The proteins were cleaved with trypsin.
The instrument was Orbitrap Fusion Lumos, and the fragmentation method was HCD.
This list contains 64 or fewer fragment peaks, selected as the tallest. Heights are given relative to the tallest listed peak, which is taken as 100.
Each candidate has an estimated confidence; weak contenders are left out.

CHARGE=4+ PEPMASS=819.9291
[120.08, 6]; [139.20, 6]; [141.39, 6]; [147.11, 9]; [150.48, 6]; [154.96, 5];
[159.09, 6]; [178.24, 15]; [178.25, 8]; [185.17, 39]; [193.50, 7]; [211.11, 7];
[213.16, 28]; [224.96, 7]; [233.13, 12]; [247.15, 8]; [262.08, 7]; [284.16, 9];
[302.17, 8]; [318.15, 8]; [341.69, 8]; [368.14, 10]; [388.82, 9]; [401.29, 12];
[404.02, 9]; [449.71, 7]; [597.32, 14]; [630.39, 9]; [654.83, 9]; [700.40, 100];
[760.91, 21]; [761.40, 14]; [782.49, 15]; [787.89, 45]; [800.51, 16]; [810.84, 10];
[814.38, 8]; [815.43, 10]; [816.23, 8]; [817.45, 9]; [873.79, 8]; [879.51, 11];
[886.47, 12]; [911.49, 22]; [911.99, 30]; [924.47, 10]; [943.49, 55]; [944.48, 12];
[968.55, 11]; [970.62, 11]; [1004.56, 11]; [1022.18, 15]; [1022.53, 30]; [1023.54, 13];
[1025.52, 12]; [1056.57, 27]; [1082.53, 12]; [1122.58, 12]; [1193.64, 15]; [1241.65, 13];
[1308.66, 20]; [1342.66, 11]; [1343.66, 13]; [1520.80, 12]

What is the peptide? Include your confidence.
1) VLLDSMHGATGPYISTILVDHLGADPSDLLR, probability 0.99

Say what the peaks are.
* 185.17 = a2
* 213.16 = b2
* 302.17 = y5(2+)
* 318.15 = int(GPY)
* 341.69 = y6-18(2+)
* 401.29 = y3
* 597.32 = y11(2+)
* 654.83 = y12(2+)
* 700.40 = y6
* 760.91 = y14(2+)
* 815.43 = y7
* 817.45 = y15(2+)
* 886.47 = y8
* 911.49 = y17(2+)
* 911.99 = y17(2+) isotope
* 924.47 = b9
* 943.49 = y9
* 1022.18 = y29(3+)
* 1025.52 = b10
* 1056.57 = y10
* 1082.53 = b11
* 1193.64 = y11
* 1308.66 = y12
* 1342.66 = b13
* 1343.66 = b13 isotope
* 1520.80 = y14

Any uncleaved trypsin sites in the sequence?
It has none.

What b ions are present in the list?
b2, b9, b10, b11 and b13.

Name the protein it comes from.
phosphoglucomutase (alpha-D-glucose-1,6-bisphosphate-dependent) (pgm-1, Q21742), residues 226 to 256.